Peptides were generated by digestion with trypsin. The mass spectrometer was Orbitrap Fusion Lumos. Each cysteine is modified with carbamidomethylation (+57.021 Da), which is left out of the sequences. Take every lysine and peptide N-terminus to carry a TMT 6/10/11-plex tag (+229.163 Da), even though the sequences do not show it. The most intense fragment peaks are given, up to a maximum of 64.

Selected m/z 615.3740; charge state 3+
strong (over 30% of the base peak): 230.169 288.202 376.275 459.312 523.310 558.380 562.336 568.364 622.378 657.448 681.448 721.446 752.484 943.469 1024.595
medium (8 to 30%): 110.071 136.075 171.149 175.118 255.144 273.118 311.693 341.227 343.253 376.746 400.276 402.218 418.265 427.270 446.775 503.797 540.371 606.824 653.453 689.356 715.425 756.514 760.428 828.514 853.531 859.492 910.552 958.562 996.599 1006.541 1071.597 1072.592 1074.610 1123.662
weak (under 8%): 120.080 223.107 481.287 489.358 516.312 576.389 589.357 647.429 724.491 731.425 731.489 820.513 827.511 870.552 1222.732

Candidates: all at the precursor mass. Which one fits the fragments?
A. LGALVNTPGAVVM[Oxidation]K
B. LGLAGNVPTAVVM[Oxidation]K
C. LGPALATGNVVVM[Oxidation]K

Best fit: C
A count of matched b and y ions gives 9 for A, 9 for B and 16 for C.

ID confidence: 0.99
Peak annotations: 230.169 whole tag | 273.118 int TGN | 311.693 y3^2 | 343.253 b1 | 376.275 y1 | 400.276 b2 | 459.312 y2-CH4SO | 523.310 y2 | 540.371 a4 | 558.380 y3-CH4SO | 568.364 b4 | 622.378 y3 | 653.453 a5 | 657.448 y4-CH4SO | 681.448 b5 | 721.446 y4 | 724.491 a6 | 752.484 b6 | 756.514 y5-CH4SO | 820.513 y5 | 853.531 b7 | 870.552 y6-CH4SO | 910.552 b8 | 996.599 a9 | 1024.595 b9 | 1074.610 y8-H2O | 1123.662 b10 | 1222.732 b11